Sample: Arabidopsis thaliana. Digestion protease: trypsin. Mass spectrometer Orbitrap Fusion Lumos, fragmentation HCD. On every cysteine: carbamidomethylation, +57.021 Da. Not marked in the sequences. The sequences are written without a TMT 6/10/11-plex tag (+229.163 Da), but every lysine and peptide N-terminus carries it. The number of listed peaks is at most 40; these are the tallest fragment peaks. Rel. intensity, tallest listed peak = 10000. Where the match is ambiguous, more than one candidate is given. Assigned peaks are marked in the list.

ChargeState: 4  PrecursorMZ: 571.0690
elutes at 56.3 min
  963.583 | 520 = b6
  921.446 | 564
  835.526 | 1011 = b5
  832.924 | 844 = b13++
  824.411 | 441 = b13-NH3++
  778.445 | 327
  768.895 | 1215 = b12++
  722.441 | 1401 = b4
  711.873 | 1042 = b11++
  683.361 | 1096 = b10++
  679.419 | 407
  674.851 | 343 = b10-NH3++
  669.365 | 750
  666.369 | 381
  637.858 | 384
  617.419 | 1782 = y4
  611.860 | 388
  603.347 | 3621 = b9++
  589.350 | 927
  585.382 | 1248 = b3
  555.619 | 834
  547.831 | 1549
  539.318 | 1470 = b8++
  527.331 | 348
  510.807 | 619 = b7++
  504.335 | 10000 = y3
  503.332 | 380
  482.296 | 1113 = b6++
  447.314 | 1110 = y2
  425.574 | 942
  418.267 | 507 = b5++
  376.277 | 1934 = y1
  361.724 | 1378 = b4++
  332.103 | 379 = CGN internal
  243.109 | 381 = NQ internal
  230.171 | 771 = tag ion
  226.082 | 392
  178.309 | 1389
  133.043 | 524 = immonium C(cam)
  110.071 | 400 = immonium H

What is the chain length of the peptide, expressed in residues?
Its length is 17 residues.

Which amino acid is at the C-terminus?
The residue is lysine (K).

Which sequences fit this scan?
1. EILHIQGGQCGNQIGAK 0.99

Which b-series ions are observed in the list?
b3, b4, b5, b6, b7, b8, b9, b10, b11, b12 and b13.

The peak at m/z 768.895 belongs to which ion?
m/z 768.895: b12++, the first 12 residues (EILHIQGGQCGN), charge 2+.

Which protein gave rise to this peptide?
Tubulin beta-4 chain (TUBB4, P24636), residues 3 to 19 (other genes whose proteins hold it: 6).

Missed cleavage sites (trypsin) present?
No missed cleavages.